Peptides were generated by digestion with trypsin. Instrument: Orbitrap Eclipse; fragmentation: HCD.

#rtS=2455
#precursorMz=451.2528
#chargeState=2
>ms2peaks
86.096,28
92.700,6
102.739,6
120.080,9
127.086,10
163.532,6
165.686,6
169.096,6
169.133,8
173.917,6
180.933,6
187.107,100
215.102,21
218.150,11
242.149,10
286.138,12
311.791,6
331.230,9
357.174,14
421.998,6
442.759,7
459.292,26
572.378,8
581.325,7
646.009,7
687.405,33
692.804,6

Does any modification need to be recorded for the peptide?
Nope.

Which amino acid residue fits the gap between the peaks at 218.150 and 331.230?
That is a gap of 113.080, so it matches leucine or isoleucine (L/I) (residue mass 113.084).

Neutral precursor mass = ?
From (m/z − 1.00728) × 2 we get 900.491 Da.

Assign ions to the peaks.
y2 +AK at 218.150, y3 +L at 331.230, y5 +GA at 459.292, y6 +I at 572.378, y7 +D at 687.405, b2 +DV at 215.102, a2 at 187.107, internal IGA at 242.149, internal DIG at 286.138, internal DIGA at 357.174, Imm-L/I at 86.096

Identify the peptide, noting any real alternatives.
DVDIGALAK (high, 99%)

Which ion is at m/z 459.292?
At m/z 459.292: y5, corresponding to the last 5 residues (GALAK), charge 1+.

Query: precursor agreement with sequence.
Referenced to the computed m/z of 451.2531, the error is -0.7 ppm.

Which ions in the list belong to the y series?
y2, y3, y5, y6 and y7.

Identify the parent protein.
Cell division control protein 48 homolog A (CDC48A, P54609), residues 673 to 681 (other genes whose proteins hold it: 1).